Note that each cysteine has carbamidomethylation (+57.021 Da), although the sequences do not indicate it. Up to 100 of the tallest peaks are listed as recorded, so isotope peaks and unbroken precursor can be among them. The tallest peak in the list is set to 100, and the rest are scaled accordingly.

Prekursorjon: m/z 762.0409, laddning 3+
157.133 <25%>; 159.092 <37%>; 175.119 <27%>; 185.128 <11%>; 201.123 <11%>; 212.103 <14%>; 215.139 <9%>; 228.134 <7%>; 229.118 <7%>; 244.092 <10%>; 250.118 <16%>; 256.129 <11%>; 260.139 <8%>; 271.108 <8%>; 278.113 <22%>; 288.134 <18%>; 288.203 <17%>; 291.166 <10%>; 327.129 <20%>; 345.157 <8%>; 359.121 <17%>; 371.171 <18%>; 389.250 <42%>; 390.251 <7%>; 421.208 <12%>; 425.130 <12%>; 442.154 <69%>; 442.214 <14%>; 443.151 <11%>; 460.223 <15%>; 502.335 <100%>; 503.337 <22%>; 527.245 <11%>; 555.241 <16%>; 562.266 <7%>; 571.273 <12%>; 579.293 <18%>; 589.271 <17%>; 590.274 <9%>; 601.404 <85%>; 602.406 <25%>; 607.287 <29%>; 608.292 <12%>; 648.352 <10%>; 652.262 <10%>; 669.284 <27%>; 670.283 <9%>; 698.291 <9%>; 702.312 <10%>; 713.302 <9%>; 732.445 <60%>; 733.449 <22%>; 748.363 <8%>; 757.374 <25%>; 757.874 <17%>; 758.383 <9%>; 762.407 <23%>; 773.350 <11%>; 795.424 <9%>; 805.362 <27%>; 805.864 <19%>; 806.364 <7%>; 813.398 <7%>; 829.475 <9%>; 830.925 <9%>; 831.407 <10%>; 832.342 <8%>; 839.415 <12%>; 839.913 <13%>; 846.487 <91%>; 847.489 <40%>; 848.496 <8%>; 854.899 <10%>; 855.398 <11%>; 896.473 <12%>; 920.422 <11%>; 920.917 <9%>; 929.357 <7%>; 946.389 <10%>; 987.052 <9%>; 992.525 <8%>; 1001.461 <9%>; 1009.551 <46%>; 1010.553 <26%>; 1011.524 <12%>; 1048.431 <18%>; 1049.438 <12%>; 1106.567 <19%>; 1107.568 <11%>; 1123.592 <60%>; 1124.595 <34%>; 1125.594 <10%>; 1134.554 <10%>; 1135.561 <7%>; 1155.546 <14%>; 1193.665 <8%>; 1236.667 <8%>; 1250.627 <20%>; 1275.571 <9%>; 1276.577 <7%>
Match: WTTAFPNDDINYNMVLTLR, 99%
Modified residues: none; Monoisotopic mass: 2283.0994 Da; Precursor mass error: +0.6 ppm; Explained intensity: 69%; Protein match: C-type lectin domain-containing protein (PSYICH_LOCUS7453, A0A9P0CV82); Taxon: Psylliodes chrysocephalus; Order not shown by the fragments: W1-T2, T3-A4, P6-D9
Peak labels: y1 = 175.12, y2 = 288.20, y3 = 389.25, y4 = 502.34, y5 = 601.40, y6 = 732.45, y7 = 846.49, y8 = 1009.55, y9 = 1123.59, y10 = 1236.67, y14²⁺ = 839.42, b2 = 288.13, b4 = 460.22, b5 = 607.29, b9 = 1048.43, b11 = 1275.57, y8-NH3 = 992.53, y9-NH3 = 1106.57, b3-H2O = 371.17, b5-H2O = 589.27, a2 = 260.14, a5 = 579.29, DI-CO internal = 201.12, PN internal = 212.10, LT internal = 215.14, IN internal = 228.13, DI internal = 229.12, NY-CO internal = 250.12, NY internal = 278.11, PND internal = 327.13, NMV internal = 345.16, TTAF internal = 421.21, PNDD internal = 442.15, PNDDI internal = 555.24, PNDDIN internal = 669.28, immonium W = 159.09, y3 13C = 390.25, y4 13C = 503.34, b5-H2O 13C = 590.27, y5 13C = 602.41, b5 13C = 608.29, PNDDIN internal 13C = 670.28, y6 13C = 733.45, y14²⁺ 13C = 839.91, y7 13C = 847.49, y7 13C2 = 848.50, y8 13C = 1010.55, b9 13C = 1049.44, y9-NH3 13C = 1107.57, y9 13C = 1124.60, y9 13C2 = 1125.59, b11 13C = 1276.58

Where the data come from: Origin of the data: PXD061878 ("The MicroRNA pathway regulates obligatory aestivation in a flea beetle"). The analysed material came from Psylliodes chrysocephalus. Sample details: material: whole body, adult females (pool of 4). The enzyme used for digestion was trypsin. Fragmentation by HCD; spectra measured on Q Exactive.